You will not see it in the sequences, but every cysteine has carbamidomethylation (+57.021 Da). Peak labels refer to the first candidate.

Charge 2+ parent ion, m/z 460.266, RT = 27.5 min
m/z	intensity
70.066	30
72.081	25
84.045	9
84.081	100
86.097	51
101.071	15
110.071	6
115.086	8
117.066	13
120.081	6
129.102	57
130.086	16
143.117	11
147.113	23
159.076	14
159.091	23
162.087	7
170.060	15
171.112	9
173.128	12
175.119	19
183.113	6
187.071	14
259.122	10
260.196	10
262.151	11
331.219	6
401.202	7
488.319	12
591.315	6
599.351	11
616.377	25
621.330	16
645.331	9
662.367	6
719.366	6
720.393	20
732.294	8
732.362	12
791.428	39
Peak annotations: 147.113: y1 +K, 260.196: y2 +L, 621.330: y5 +TEM, 720.393: y6 +V, 791.428: y7 +A, 129.102: y1-18, 130.086: y1-17, 183.113: b2-17, 401.202: int(AVTE), 72.081: immonium V, 84.045: immonium E-18, 84.081: immonium K-17, 86.097: immonium L/I
Suggested sequence: KAVTEMLK (confidence 99%)
Calculated mass: 918.5208 Da; Bond coverage: 5 of 7; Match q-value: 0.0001; Neutral mass: 918.517 Da; Order not fixed by the main ion series: T4-M6

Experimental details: Species of origin: Schistosoma mansoni. Conditions of this sample: material: esophageal fragment of adult worm; time: adult, 45 days after mouse infection. enzyme=trypsin. The instrument was Q Exactive HF.